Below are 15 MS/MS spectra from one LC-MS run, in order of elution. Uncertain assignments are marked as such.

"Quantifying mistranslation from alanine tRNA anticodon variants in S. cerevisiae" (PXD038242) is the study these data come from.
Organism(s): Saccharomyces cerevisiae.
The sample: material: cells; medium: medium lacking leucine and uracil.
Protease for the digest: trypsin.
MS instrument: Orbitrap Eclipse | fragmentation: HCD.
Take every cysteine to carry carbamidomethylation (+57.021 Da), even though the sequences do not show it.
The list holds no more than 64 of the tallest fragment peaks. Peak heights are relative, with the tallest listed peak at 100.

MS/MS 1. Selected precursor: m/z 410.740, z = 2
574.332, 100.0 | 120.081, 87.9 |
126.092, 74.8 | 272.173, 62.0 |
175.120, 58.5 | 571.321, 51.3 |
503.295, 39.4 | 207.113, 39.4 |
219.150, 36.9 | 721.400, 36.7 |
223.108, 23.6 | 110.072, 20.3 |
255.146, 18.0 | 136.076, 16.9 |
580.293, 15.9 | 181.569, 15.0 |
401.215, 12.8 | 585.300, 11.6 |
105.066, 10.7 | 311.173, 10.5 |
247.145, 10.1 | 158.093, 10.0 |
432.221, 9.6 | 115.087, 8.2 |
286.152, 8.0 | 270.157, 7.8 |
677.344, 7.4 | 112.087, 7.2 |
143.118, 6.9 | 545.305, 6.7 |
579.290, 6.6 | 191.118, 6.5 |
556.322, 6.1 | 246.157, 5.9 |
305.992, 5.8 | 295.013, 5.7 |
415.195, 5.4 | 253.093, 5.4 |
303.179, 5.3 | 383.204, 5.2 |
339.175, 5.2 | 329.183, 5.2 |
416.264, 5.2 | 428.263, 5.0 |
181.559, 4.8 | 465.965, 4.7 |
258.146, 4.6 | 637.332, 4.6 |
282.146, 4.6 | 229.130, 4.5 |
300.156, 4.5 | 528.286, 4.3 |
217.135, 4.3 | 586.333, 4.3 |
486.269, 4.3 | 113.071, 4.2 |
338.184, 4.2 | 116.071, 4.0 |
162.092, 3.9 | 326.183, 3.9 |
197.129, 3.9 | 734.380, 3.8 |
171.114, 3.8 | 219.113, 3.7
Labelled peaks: 175.120 is y1 +R, 246.157 is y2 +A, 416.264 is y3 +K(ac), 503.295 is y4 +S, 574.332 is y5 +A, 721.400 is y6 +F, 247.145 is b2 +VF, 158.093 is y1-NH3, 486.269 is y4-NH3, 556.322 is y5-H2O, 219.150 is a2, 191.118 is internal FA-CO, 219.113 is internal FA, 258.146 is internal SK(ac), 311.173 is internal ASK(ac)-H2O, 329.183 is internal ASK(ac), 112.087 is imm. R-NH3, 120.081 is imm. F, 126.092 is imm. K(ac)-NH3, 143.118 is imm. K(ac)
Proposed peptide: VFASK(ac)AR (prob. 98%)

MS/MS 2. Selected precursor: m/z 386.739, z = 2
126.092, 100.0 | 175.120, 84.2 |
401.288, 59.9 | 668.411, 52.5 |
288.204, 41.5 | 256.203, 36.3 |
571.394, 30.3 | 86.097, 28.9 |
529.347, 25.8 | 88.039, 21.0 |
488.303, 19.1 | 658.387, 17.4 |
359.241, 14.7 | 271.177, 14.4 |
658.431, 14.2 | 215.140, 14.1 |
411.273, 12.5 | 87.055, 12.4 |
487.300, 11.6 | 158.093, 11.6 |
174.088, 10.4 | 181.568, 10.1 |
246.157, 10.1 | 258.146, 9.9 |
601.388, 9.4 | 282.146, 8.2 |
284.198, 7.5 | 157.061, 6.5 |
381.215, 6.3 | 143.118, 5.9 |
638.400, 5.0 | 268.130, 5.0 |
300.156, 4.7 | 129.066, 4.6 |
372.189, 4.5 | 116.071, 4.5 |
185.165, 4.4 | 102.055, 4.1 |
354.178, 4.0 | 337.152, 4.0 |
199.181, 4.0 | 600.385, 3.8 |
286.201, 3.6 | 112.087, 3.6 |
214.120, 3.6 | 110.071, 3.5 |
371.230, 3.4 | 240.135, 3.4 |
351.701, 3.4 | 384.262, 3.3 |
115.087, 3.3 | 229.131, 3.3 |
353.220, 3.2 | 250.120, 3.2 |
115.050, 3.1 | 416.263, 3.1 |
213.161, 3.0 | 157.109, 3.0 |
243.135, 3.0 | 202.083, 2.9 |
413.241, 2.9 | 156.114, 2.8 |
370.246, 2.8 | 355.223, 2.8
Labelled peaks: 175.120 is y1 +R, 288.204 is y2 +I, 359.241 is y3 +A, 571.394 is y5 +LV, 286.201 is y5²⁺, 658.431 is y6 +S, 202.083 is b2 +NS, 157.109 is y1-H2O, 158.093 is y1-NH3, 271.177 is y2-NH3, 87.055 is a1, 174.088 is a2, 284.198 is internal LVA, 371.230 is internal SLVA, 86.097 is imm. L/I, 112.087 is imm. R-NH3
Proposed peptide: NSLVAIR (prob. 60%)

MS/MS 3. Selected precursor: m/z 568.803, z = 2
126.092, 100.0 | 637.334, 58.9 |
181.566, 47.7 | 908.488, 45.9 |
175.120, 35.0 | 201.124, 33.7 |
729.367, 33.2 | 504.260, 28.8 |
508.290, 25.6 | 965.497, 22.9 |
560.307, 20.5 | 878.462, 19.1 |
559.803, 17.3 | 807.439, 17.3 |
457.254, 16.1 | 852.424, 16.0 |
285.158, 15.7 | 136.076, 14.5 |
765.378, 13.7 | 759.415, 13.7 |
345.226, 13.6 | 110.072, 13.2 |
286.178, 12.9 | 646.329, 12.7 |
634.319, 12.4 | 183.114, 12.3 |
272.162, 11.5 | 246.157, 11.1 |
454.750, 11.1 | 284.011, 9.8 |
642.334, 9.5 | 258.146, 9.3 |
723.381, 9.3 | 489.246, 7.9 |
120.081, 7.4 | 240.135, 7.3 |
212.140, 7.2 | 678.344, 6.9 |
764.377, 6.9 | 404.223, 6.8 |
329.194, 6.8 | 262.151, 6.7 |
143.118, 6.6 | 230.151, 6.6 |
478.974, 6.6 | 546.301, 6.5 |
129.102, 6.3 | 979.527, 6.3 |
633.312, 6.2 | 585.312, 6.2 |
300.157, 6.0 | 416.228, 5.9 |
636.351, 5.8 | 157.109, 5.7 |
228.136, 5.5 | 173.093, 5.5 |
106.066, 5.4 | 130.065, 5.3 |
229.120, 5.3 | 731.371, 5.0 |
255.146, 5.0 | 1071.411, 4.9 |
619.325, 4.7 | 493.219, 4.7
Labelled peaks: 175.120 is y1 +R, 246.157 is y2 +A, 345.226 is y3 +V, 508.290 is y4 +Y, 637.334 is y5 +E, 807.439 is y6 +K(ac), 404.223 is y6²⁺, 908.488 is y7 +T, 454.750 is y7²⁺, 229.120 is b2 +EV, 157.109 is y1-H2O, 619.325 is y5-H2O, 201.124 is a2, 559.803 is precursor-H2O²⁺, 126.092 is imm. K(ac)-NH3, 136.076 is imm. Y, 143.118 is imm. K(ac), 560.307 is precursor-H2O²⁺ isotope
Proposed peptide: EVTK(ac)EYVAR (prob. 99%)

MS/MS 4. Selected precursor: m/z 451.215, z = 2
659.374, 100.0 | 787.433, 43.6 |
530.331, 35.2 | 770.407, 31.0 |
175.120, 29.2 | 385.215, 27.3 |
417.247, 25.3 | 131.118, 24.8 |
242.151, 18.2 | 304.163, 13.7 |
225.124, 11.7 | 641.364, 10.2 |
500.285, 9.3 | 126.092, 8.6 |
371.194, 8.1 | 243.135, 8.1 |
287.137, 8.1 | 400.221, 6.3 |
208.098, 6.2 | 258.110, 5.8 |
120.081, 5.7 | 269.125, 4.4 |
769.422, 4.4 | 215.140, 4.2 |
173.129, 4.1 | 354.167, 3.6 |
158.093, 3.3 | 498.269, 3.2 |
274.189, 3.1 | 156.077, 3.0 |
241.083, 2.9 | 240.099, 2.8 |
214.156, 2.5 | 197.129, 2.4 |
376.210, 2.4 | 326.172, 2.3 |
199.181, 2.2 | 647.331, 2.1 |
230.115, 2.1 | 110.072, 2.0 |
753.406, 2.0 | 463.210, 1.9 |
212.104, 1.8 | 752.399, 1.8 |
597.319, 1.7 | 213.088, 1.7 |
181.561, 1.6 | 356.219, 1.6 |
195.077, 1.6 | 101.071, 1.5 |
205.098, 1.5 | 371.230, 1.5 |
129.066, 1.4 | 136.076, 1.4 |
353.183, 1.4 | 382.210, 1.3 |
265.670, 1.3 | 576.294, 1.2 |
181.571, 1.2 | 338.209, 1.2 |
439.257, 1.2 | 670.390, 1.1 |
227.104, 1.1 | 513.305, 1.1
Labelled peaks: nothing assigned
Proposed peptide: not identified

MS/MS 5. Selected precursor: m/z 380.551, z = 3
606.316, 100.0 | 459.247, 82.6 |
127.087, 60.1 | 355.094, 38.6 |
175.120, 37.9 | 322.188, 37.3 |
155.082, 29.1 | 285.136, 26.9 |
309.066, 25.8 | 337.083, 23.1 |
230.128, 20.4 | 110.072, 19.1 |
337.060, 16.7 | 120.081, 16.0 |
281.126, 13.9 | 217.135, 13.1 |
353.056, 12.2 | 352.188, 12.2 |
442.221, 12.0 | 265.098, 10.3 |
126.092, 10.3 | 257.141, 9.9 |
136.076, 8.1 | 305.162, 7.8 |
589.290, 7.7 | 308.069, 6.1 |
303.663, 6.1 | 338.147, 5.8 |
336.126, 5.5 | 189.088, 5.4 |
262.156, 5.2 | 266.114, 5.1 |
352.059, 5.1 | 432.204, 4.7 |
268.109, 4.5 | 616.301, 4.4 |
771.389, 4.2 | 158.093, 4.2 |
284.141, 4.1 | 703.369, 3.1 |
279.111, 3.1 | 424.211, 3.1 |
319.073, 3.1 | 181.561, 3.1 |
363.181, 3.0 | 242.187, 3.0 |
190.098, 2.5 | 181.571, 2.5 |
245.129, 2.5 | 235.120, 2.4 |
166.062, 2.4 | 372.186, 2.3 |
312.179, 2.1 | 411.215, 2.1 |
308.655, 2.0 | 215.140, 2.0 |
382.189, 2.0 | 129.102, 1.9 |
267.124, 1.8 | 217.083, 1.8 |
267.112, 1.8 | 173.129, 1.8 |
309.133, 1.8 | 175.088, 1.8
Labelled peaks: nothing assigned
Proposed peptide: no confident match

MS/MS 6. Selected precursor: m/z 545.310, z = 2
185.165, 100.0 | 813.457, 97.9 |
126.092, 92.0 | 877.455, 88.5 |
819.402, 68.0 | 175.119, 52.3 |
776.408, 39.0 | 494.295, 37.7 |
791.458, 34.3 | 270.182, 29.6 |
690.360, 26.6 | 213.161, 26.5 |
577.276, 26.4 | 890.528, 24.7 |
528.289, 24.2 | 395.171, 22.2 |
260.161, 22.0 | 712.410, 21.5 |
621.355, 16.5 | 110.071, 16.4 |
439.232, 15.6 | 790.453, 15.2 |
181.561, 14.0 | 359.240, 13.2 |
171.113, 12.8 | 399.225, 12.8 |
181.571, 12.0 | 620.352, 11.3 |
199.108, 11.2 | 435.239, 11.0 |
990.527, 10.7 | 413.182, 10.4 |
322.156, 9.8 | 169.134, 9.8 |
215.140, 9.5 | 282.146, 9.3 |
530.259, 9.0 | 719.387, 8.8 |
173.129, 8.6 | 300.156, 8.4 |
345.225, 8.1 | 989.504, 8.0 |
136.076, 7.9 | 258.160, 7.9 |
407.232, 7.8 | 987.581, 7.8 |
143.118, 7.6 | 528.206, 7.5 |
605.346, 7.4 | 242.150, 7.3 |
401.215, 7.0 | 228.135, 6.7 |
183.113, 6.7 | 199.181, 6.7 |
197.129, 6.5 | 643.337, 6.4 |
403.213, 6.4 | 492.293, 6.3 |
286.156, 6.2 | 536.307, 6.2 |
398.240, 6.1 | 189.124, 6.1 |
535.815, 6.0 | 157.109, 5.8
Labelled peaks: 175.119 is y1 +R, 322.156 is y2 +M(ox), 435.239 is y3 +I, 605.346 is y4 +K(ac), 719.387 is y5 +N, 776.408 is y6 +G, 877.455 is y7 +T, 439.232 is y7²⁺, 990.527 is y8 +I, 213.161 is b2 +VI, 157.109 is y1-H2O, 712.410 is y6-CH4SO, 813.457 is y7-CH4SO, 407.232 is y7-CH4SO²⁺, 185.165 is a2, 536.307 is precursor-H2O²⁺, 398.240 is internal NK(ac)I, 126.092 is imm. K(ac)-NH3, 143.118 is imm. K(ac)
Proposed peptide: VITGNK(ac)IM(ox)R (prob. 99%)

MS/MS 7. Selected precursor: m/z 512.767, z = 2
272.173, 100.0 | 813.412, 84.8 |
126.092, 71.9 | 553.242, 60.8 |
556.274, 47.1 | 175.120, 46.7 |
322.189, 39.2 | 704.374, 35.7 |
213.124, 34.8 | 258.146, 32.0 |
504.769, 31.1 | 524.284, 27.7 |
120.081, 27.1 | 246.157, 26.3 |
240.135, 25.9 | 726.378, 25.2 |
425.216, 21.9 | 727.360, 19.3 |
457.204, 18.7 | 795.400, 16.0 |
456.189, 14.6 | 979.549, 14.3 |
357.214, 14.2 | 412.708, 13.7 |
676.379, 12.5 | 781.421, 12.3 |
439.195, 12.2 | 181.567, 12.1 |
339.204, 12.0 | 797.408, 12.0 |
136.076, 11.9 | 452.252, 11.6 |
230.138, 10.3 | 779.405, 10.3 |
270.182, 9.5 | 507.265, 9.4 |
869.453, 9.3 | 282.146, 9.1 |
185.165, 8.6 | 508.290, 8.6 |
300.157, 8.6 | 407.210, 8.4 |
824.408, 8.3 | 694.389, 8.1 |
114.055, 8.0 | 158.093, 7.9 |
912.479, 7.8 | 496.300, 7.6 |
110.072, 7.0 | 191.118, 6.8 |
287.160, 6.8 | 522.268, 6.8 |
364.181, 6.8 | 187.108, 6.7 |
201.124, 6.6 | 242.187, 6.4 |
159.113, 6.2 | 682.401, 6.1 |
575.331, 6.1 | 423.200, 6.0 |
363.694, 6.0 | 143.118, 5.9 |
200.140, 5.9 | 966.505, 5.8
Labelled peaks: 175.120 is y1 +R, 272.173 is y2 +P, 727.360 is y6, 364.181 is y6²⁺, 824.408 is y7 +P, 412.708 is y7²⁺, 201.124 is b2 +LS, 452.252 is b5 +PPG, 158.093 is y1-NH3, 270.182 is a3
Proposed peptide: LSPPGWDPR (prob. 65%)

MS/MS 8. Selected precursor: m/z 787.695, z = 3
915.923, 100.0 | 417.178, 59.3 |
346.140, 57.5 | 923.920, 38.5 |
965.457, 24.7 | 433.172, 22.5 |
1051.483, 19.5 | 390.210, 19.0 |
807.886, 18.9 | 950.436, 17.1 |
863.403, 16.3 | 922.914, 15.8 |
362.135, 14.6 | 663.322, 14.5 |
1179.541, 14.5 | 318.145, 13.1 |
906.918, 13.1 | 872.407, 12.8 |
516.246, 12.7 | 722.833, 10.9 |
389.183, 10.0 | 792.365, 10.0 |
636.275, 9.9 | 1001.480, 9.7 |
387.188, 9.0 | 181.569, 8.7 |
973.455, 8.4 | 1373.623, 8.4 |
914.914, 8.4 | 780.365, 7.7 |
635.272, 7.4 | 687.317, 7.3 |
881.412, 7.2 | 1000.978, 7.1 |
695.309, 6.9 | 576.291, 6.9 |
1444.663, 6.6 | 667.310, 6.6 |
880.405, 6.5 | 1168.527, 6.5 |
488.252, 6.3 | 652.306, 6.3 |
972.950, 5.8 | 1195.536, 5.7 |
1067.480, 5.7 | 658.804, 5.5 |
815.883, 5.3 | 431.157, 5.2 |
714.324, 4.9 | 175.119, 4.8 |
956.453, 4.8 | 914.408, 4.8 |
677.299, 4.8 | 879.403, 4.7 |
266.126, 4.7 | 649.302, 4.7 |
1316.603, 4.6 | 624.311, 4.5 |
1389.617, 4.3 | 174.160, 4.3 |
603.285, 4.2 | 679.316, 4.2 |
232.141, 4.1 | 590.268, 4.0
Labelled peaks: nothing assigned
Proposed peptide: none found

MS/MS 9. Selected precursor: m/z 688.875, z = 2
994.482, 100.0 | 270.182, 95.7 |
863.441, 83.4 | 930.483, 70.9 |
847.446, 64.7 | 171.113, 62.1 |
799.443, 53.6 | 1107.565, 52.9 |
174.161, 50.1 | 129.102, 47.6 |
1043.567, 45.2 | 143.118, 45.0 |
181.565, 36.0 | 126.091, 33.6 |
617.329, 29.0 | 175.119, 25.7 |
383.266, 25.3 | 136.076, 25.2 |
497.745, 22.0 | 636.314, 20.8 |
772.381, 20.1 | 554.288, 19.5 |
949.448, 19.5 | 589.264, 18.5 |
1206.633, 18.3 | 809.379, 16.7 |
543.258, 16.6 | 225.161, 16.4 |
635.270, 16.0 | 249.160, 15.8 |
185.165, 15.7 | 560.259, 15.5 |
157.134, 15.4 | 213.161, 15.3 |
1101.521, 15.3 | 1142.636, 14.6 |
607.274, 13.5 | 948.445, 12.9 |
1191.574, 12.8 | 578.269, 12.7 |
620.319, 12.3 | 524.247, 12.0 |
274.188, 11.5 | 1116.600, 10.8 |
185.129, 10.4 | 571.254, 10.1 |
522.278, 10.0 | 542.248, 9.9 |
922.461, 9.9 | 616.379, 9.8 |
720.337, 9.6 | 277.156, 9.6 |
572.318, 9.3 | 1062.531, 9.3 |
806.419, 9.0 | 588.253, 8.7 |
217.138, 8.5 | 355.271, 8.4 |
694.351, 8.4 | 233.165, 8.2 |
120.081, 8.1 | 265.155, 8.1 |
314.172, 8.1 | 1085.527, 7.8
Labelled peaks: 175.119 is y1 +R, 274.188 is y2 +V, 636.314 is y5 +NTM(ox), 806.419 is y6 +K(ac), 863.441 is y7 +G, 994.482 is y8 +M, 497.745 is y8²⁺, 1107.565 is y9 +L, 554.288 is y9²⁺, 1206.633 is y10 +V, 171.113 is b2 +AV, 270.182 is b3 +V, 383.266 is b4 +L, 572.318 is y5-CH4SO, 799.443 is y7-CH4SO, 930.483 is y8-CH4SO, 1043.567 is y9-CH4SO, 1142.636 is y10-CH4SO, 143.118 is a2, 355.271 is a4, 126.091 is imm. K(ac)-NH3
Proposed peptide: AVVLMGK(ac)NTM(ox)VR (prob. 98%)

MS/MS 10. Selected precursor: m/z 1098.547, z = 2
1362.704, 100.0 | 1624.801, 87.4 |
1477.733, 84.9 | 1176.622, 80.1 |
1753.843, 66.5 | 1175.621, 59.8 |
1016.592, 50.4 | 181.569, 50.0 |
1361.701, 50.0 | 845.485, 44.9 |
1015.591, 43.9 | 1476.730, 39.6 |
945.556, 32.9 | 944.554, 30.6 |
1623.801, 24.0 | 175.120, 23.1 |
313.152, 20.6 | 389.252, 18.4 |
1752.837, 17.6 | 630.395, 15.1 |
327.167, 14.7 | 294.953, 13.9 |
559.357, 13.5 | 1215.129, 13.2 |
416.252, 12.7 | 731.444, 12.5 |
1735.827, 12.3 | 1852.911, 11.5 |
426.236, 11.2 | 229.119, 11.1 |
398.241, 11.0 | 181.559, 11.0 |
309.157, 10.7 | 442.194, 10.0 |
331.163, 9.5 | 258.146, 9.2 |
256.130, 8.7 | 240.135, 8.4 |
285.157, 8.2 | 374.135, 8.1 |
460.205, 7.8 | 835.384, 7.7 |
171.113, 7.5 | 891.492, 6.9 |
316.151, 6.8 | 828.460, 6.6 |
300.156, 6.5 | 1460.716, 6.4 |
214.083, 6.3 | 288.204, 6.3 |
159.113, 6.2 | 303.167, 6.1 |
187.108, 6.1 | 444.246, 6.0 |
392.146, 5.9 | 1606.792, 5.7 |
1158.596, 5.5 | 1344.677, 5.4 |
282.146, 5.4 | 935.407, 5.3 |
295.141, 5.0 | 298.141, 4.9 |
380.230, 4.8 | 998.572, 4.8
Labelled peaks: 175.120 is y1 +R, 288.204 is y2 +L, 389.252 is y3 +T, 559.357 is y4 +K(ac), 630.395 is y5 +A, 731.444 is y6 +T, 845.485 is y7 +N, 944.554 is y8 +V, 1015.591 is y9 +A, 1175.621 is y10 +C, 1361.701 is y11 +W, 1476.730 is y12 +D, 1623.801 is y13 +F, 1752.837 is y14 +E, 171.113 is b2 +IG, 258.146 is b3 +S, 444.246 is b5 +SV, 835.384 is b8 +EFD, 828.460 is y7-NH3, 998.572 is y9-NH3, 1158.596 is y10-NH3, 1344.677 is y11-NH3, 1735.827 is y14-NH3, 240.135 is b3-H2O, 327.167 is b4-H2O, 426.236 is b5-H2O, 416.252 is a5, 285.157 is internal AVN, 298.141 is internal SVE-H2O, 316.151 is internal SVE, 331.163 is internal GSSV, 374.135 is internal EFD-H2O, 392.146 is internal EFD, 945.556 is y8 isotope, 1016.592 is y9 isotope, 1176.622 is y10 isotope
Proposed peptide: IGSSVEFDWCAVNTAK(ac)TLR (prob. 99%)

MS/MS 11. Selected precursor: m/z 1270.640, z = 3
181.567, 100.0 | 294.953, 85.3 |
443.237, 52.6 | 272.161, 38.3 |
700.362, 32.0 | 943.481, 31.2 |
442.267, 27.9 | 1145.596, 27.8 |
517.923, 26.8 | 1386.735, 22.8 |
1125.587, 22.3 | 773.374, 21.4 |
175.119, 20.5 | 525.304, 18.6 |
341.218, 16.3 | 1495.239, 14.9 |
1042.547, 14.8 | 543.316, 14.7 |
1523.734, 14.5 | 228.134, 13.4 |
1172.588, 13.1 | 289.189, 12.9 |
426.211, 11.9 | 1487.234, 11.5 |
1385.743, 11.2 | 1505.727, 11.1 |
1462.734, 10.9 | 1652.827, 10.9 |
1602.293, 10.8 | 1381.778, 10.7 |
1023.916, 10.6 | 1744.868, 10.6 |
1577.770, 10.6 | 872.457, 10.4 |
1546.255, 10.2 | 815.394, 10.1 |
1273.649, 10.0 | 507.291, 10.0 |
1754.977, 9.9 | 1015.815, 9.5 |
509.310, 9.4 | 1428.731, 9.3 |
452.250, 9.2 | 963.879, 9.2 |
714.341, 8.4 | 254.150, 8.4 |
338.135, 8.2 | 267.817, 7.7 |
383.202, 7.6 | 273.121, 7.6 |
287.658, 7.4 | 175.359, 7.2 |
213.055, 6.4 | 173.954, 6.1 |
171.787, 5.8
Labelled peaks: nothing assigned
Proposed peptide: unidentified

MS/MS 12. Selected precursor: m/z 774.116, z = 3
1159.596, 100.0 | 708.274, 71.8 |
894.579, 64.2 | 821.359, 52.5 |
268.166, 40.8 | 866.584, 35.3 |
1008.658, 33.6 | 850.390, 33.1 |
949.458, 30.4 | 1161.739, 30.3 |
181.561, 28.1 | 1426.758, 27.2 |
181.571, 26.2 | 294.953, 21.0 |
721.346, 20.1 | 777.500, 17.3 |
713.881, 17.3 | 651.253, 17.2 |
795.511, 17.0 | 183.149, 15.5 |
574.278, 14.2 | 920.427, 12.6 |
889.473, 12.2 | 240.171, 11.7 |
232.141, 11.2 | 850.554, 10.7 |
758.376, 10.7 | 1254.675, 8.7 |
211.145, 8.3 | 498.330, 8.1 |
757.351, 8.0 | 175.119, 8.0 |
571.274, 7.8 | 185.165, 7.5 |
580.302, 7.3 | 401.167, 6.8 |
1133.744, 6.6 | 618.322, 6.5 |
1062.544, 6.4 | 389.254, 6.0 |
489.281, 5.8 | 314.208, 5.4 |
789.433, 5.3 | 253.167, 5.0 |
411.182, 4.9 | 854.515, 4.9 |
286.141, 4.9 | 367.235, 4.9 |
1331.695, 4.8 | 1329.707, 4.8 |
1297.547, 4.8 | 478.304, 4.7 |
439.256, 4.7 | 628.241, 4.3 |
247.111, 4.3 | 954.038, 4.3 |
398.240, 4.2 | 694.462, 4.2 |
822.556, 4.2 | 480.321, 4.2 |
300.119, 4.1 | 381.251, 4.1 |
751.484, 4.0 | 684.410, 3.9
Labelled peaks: nothing assigned
Proposed peptide: none found

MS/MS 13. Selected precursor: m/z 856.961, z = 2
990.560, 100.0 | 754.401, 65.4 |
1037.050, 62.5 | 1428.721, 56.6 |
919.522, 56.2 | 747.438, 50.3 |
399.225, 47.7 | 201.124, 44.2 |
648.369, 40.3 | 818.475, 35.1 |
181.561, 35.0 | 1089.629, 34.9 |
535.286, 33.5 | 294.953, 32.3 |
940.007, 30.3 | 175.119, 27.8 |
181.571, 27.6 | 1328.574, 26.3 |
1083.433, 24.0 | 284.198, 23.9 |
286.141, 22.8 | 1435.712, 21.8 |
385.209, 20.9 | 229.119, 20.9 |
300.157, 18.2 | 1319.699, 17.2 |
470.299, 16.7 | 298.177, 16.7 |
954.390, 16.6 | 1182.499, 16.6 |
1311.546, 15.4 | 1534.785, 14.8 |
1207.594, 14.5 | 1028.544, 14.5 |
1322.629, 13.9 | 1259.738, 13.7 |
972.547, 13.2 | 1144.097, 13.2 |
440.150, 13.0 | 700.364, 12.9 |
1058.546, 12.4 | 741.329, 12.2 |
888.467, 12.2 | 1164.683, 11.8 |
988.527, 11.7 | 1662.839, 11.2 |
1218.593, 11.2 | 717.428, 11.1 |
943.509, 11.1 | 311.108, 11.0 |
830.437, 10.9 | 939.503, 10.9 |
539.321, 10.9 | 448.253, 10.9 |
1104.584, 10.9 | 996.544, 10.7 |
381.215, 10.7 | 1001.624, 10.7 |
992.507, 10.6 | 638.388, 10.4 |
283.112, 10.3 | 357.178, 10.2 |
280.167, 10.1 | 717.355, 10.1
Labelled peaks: nothing assigned
Proposed peptide: no confident match

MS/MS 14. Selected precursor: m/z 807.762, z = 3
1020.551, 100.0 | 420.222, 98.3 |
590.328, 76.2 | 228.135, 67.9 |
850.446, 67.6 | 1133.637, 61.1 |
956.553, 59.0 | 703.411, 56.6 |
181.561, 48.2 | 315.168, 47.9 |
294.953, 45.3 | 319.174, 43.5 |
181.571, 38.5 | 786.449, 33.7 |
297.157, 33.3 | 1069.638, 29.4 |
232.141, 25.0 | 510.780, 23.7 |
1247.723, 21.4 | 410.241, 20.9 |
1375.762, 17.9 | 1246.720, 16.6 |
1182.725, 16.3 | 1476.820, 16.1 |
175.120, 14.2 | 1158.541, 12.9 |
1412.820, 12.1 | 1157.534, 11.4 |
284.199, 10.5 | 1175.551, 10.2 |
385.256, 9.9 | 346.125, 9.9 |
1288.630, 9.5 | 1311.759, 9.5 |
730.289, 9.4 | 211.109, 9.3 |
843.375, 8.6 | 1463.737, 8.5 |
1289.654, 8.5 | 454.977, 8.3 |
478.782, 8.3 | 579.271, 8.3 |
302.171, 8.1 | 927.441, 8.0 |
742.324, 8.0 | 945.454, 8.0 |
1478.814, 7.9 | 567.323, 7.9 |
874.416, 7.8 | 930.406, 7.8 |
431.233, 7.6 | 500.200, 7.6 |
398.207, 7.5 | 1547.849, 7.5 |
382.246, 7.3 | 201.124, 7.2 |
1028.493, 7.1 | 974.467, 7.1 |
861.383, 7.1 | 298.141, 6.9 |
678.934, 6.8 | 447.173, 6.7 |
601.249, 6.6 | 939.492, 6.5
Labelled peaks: nothing assigned
Proposed peptide: unknown

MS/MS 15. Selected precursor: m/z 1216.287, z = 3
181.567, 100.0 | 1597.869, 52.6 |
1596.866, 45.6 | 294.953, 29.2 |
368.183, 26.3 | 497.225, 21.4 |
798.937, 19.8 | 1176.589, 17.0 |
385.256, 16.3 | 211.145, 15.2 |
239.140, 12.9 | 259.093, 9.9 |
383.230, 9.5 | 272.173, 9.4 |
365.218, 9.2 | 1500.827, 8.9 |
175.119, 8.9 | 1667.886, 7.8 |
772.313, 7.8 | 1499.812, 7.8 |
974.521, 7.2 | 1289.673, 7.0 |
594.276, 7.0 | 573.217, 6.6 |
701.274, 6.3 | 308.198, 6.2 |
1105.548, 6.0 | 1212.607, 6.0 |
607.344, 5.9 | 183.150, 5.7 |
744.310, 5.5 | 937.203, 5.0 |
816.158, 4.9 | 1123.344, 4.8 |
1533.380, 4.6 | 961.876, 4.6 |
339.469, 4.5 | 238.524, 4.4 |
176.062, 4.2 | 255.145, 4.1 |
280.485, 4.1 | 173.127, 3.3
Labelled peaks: 175.119 is y1 +R, 272.173 is y2 +P, 385.256 is y3 +L, 1105.548 is y9, 1176.589 is y10 +A, 1289.673 is y11 +I, 1499.812 is y13 +PL, 1596.866 is y14 +P, 798.937 is y14²⁺, 239.140 is b2 +(ac)-PV, 368.183 is b3 +E, 497.225 is b4 +E, 594.276 is b5 +P, 255.145 is y2-NH3, 974.521 is b9-H2O, 211.145 is a2, 259.093 is internal EE, 308.198 is internal PPL, 383.230 is internal PLAT, 573.217 is internal PDSSAD, 607.344 is internal PPLIAD, 1500.827 is y13 isotope, 1597.869 is y14 isotope
Proposed peptide: (ac)-PVEEPLATLSSIPDSSADQAPPLIADEFTLDLPR (prob. 90%)